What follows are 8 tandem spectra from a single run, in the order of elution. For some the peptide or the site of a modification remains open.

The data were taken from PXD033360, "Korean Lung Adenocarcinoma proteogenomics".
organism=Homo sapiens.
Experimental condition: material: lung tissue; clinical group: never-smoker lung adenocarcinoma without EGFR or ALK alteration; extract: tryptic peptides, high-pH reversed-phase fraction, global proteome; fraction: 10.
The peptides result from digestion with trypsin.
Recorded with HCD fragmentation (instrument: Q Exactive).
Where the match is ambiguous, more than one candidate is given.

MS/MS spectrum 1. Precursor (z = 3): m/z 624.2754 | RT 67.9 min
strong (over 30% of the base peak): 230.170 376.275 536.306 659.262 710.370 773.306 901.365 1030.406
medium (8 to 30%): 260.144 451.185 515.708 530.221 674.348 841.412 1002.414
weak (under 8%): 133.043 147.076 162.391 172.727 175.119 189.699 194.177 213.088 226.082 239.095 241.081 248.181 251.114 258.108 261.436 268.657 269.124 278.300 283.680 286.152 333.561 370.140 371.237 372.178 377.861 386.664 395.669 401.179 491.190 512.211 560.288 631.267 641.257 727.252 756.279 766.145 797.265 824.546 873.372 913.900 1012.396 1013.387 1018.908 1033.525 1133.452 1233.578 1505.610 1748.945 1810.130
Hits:
1) ERDEENQEMSSC[+57.0215]K[+229.1629] (confident)
Elemental formula: C69[13C]4H120N21[15N]O31S2
Mass error: +0.4 ppm
Species: Homo sapiens
Observed mass: 1869.804 Da
Peak assignments:
133.043,imm(C(cam))
230.170,whole tag
258.108,internal QE
260.144,y2-NH3^2+
268.657,y2^2+
269.124,b2-NH3
286.152,b2
376.275,y1
401.179,b3
451.185,b7^2+
512.211,b4-H2O
515.708,b8^2+
530.221,b4
536.306,y2
631.267,a5
641.257,b5-H2O
659.262,b5
710.370,y4
756.279,b6-NH3
773.306,b6
841.412,y5
873.372,a7
901.365,b7
1002.414,a8
1012.396,b8-H2O
1013.387,b8-NH3
1030.406,b8

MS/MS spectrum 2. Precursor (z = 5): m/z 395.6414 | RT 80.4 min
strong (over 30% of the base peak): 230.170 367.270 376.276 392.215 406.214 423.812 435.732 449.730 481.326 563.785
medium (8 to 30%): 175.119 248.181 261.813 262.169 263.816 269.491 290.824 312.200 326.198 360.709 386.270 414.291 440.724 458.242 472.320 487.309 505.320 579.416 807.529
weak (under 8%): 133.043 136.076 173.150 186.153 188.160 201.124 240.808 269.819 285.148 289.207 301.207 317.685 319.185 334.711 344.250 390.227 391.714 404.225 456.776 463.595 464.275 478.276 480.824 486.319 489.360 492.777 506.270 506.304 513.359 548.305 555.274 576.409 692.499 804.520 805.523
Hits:
1) [+229.1629]-RHQC[+57.0215]SIDLK[+229.1629]K[+229.1629] as its M+2 isotope (confident)
Elemental formula: C77[13C]12H153N22[15N]3O22S
Observed mass: 1973.171 Da (M+2 peak)
Peak assignments:
133.043,imm(C(cam))
201.124,internal SI
230.170,whole tag
262.169,b2^2+
317.685,b3-NH3^2+
326.198,b3^2+
367.270,y2^2+
376.276,y1
386.270,b1
406.214,b4^2+
423.812,y3^2+
440.724,b5-H2O^2+
449.730,b5^2+
472.320,y4-H2O^2+
481.326,y4^2+
505.320,b2-H2O
506.270,b6^2+
506.304,b2-NH3
555.274,b7-NH3^2+
563.785,b7^2+

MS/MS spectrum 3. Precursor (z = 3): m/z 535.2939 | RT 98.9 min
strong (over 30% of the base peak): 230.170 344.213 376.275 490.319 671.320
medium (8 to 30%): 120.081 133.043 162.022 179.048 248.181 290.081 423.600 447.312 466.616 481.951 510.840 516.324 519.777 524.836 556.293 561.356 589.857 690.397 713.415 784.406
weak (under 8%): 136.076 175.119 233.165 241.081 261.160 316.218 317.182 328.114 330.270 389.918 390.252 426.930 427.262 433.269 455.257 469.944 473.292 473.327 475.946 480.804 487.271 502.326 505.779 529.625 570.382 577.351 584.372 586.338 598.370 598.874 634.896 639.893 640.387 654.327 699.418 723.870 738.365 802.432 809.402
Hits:
1) [+229.1629]-NPDDLQEANK[+229.1629] as its M+2 isotope (confident)
Elemental formula: C62[13C]8H114N16[15N]2O24
Species: Homo sapiens
Observed mass: 1602.860 Da (M+2 peak)
Peak assignments:
230.170,whole tag
316.218,a1
328.114,internal PDD
344.213,b1
376.275,y1
473.292,y2-NH3
490.319,y2
556.293,b3
561.356,y3
671.320,b4
690.397,y4
784.406,b5

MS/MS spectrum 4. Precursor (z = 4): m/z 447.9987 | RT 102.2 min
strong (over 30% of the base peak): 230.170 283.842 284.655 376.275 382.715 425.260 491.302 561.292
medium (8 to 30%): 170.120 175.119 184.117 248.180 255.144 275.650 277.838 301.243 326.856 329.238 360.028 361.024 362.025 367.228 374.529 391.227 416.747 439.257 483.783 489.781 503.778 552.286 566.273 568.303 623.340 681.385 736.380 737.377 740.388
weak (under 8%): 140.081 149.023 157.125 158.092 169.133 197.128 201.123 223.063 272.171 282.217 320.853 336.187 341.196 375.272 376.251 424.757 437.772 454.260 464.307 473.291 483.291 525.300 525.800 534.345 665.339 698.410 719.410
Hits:
1) [+229.1629]-HSNLM[+15.9949]LEDLDK[+229.1629] (possible)
Observed mass: 1787.966 Da
Peak assignments:
184.117,b1^2+
230.170,whole tag
275.650,b3-H2O^2+
284.655,b3^2+
341.196,b4^2+
367.228,b1
376.275,y1
454.260,b2
473.291,y2-H2O
491.302,y2
568.303,b3
681.385,b4
719.410,y4

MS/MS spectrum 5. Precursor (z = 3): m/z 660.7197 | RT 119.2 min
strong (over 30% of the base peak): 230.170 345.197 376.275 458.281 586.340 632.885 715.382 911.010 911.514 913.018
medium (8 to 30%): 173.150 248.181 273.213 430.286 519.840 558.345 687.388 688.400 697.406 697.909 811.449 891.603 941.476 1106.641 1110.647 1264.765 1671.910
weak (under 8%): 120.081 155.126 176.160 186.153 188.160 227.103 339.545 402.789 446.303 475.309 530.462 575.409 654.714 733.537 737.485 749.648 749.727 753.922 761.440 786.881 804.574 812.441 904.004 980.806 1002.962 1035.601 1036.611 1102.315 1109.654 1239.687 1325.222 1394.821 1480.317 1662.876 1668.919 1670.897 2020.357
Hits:
1) [+229.1629]-DLQEPEFSAK[+229.1629]K[+229.1629] as its M+1 isotope (confident)
Elemental formula: C81[13C]12H150N17[15N]3O26
Species: Homo sapiens
Observed mass: 1979.137 Da (M+1 peak)
Peak assignments:
120.081,imm(F)
227.103,internal EP
230.170,whole tag
345.197,b1
376.275,y1
402.789,y3^2+
430.286,a2
446.303,y4^2+
458.281,b2
519.840,y5^2+
558.345,a3
586.340,b3
632.885,y7^2+
654.714,parent-NH3^3+
687.388,a4
688.400,y8-H2O^2+
697.406,y8^2+
697.909,y8^2+ M+1
715.382,b4
733.537,y2
761.440,y9^2+
804.574,y3
812.441,b5
891.603,y4
941.476,b6
1264.765,y7

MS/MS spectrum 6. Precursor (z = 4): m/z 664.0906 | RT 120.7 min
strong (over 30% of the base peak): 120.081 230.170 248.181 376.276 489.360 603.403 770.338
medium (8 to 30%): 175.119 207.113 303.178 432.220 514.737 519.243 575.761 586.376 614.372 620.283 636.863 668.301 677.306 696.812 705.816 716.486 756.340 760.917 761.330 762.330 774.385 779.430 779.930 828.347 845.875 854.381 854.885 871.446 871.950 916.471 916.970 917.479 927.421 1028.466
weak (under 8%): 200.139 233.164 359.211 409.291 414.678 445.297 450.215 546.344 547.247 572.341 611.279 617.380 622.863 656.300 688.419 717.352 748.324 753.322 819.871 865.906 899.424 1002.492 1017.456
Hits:
1) [+229.1629]-C[+57.0215]EHDGVM[+15.9949]TGANGEVSFINIK[+229.1629] as its M+1 isotope (likely)
2) [+229.1629]-C[+57.0215]EHDGVM[+15.9949]TGAN[+0.9840]GEVSFINIK[+229.1629] (unlikely)
Observed mass: 2652.333 Da (M+1 peak)
Peak assignments under the best match:
120.081,imm(F)
230.170,whole tag
376.276,y1
414.678,b5^2+
489.360,y2
519.243,b2
586.376,y3-NH3
603.403,y3
656.300,b3
716.486,y4
753.322,b4-H2O
828.347,b5
899.424,a6
927.421,b6

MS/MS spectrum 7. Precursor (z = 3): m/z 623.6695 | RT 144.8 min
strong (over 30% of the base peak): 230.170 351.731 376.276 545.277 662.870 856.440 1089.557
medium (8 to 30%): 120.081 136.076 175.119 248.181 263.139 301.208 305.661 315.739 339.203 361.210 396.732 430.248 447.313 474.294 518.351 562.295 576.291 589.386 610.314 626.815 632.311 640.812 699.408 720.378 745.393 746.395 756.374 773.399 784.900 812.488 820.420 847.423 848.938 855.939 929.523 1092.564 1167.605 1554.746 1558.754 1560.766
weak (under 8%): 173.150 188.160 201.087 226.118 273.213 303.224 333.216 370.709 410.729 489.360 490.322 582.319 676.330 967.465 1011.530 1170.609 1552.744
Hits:
1) [+229.1629]-AEDSLLAAEEAAAK[+229.1629] with a sodium ion in place of a proton (+21.982 Da); the site is not settled (probable)
Species: Homo sapiens
Observed mass: 1867.987 Da
Peak assignments:
230.170,whole tag
273.213,a1
301.208,b1
376.276,y1
430.248,b2
447.313,y2
518.351,y3
545.277,b3
589.386,y4
632.311,b4
662.870,y11^2+
720.378,y12^2+
745.393,b5
784.900,y13^2+
929.523,b7
1011.530,y8

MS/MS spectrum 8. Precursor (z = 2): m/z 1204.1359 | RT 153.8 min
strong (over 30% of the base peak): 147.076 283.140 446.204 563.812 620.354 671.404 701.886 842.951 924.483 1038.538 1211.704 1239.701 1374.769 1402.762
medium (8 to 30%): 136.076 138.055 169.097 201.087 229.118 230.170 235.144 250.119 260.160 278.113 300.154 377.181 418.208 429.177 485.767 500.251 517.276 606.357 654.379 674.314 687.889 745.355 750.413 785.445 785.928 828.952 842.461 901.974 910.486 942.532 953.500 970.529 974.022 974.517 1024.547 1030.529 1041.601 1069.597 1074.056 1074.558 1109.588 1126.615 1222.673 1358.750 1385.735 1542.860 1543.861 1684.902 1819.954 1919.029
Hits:
1) [+229.1629]-GRLDNGQVGLYPANYVEAIQ as its M+1 isotope (confident)
Elemental formula: C104[13C]4H169N28[15N]O33
Species: Homo sapiens
Observed mass: 2406.257 Da (M+1 peak)
Peak assignments:
136.076,imm(Y)
147.076,y1
169.097,internal PA
201.087,internal EA
229.118,internal LD
230.170,whole tag
250.119,internal NY-CO
260.160,y2
278.113,internal NY
283.140,internal PAN
300.154,internal VEA
377.181,internal NYV
446.204,internal YPAN
620.354,b10^2+
654.379,b4-NH3
671.404,b4
674.314,internal PANYVE
701.886,b11^2+
750.413,b12^2+
785.445,b5
785.928,b13^2+
842.461,b6
842.951,b14^2+
924.483,b15^2+
942.532,a7
953.500,b7-NH3
970.529,b7
974.022,b16^2+
974.517,b16^2+ M+1
1038.538,b17^2+
1041.601,a8
1069.597,b8
1074.056,b18^2+
1074.558,b18^2+ M+1
1109.588,b9-NH3
1126.615,b9
1211.704,a10
1222.673,b10-NH3
1239.701,b10
1374.769,a11
1385.735,b11-NH3
1402.762,b11
1684.902,b14